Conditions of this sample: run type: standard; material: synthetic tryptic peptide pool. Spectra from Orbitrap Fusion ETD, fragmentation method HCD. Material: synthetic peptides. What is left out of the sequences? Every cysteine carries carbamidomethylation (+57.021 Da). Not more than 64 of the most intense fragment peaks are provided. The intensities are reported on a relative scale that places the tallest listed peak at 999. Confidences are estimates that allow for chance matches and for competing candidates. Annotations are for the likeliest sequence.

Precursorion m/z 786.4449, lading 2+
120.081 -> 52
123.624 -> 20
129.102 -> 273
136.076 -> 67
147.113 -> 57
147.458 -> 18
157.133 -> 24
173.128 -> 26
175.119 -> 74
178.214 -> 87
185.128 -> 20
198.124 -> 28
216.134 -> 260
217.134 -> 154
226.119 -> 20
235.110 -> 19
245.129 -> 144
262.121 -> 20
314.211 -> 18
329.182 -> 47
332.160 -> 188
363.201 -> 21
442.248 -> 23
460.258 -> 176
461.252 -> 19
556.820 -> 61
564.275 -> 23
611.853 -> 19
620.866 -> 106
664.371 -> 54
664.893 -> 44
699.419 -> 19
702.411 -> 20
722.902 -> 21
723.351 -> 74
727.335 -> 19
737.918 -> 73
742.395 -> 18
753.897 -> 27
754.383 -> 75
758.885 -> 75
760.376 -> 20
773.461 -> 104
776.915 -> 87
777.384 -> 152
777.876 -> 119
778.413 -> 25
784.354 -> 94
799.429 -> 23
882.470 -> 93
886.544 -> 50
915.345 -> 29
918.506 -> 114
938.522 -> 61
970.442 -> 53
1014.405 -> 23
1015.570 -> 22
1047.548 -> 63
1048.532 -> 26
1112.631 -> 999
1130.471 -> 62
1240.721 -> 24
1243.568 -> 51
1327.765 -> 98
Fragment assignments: Imm-F at 120.081, internal-IA-CO at 157.133, y1 at 175.119, internal-IA at 185.128, internal-SK-H2O at 198.124, internal-SK at 216.134, a2 at 217.134, internal-FS at 235.110, b2 at 245.129, b3 at 332.160, internal-FSK at 363.201, b4-H2O at 442.248, b4 at 460.258, y10²⁺ at 556.820, y11-H2O²⁺ at 611.853, y11²⁺ at 620.866, y12²⁺ at 664.371, y6 at 702.411, y13²⁺ at 737.918, y7 at 773.461, b7 at 799.429, y8 at 886.544, y9 at 1015.570, y10 at 1112.631, y11 at 1240.721, y12 at 1327.765
Rank 1: PFSKPEIALTEALR
How sure: 0.99
PTMs: none
Monoisotopic mass: 1570.8719 Da
Precursor error: +2.1 ppm
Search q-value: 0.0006
Stretches of unproven order: L9-L13